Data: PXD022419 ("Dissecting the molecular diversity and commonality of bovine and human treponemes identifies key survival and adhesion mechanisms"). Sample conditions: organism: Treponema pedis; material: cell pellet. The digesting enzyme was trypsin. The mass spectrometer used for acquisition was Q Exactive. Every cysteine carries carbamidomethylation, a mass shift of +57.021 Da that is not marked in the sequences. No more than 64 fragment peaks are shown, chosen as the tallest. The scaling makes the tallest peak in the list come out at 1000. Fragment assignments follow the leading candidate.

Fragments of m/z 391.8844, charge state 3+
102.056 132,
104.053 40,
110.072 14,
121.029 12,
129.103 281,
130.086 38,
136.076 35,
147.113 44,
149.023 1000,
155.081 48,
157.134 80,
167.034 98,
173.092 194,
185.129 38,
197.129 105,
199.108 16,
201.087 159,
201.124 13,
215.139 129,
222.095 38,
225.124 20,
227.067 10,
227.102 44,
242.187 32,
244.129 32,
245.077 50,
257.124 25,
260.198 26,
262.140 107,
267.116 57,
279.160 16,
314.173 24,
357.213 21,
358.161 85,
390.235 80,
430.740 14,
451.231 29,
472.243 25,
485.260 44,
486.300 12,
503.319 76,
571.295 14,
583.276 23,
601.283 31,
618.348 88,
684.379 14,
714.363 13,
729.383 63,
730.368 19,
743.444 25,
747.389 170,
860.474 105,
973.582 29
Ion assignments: 147.113 is y1 | 262.140 is y2 | 390.235 is y3 | 503.319 is y4 | 618.348 is y5 | 747.389 is y6 | 860.474 is y7 | 430.740 is y7++ | 185.129 is b2 | 314.173 is b3 | 129.103 is y1-H2O | 130.086 is y1-NH3 | 244.129 is y2-H2O | 729.383 is y6-H2O | 730.368 is y6-NH3 | 157.134 is a2 | 357.213 is internal-DLK | 358.161 is internal-IED | 472.243 is internal-DLKD | 102.056 is immonium E
Suggested sequence: IAEIEDLKDK
Chance of being right: 99%
Could also be: n/a
Theoretical neutral mass: 1172.6289 Da
Cleavages seen: 8 of 9